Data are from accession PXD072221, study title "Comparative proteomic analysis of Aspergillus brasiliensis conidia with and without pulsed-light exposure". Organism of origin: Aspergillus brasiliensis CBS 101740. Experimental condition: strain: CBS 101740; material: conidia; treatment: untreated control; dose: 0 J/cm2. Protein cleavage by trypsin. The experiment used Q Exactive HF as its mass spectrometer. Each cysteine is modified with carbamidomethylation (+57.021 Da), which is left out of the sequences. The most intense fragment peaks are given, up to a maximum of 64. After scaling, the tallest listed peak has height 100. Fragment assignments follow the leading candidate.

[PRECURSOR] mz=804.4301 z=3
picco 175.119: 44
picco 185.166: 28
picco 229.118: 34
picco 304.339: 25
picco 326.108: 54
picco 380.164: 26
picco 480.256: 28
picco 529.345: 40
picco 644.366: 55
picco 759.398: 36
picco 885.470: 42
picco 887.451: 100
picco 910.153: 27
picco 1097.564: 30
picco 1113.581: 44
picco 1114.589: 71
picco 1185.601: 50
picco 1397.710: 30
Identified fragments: 175.119 -> y1 | 529.345 -> y4 | 644.366 -> y5 | 759.398 -> y6 | 887.451 -> y7 | 1114.589 -> y9 | 1185.601 -> y10 | 885.470 -> b8 | 1113.581 -> b10 | 1097.564 -> y9-NH3 | 185.166 -> a2 | 229.118 -> int(ID)
Proposed peptides: {"LVQETSNLIDIANIQDDLLQR": "good, 90%"}
Modifications: none
Calculated monoisotopic mass: 2410.2704 Da
Mass error: -0.8 ppm
Bond coverage: 9 of 20
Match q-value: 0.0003
Protein: Non-repetitive nucleoporin (ASPBRDRAFT_29283, A0A1L9UL06)
Taxon: Aspergillus brasiliensis
Precursor neutral mass: 2410.268 Da
Residues the ladder does not order: L1-L8, I9-D10, N13-I14, L18-Q20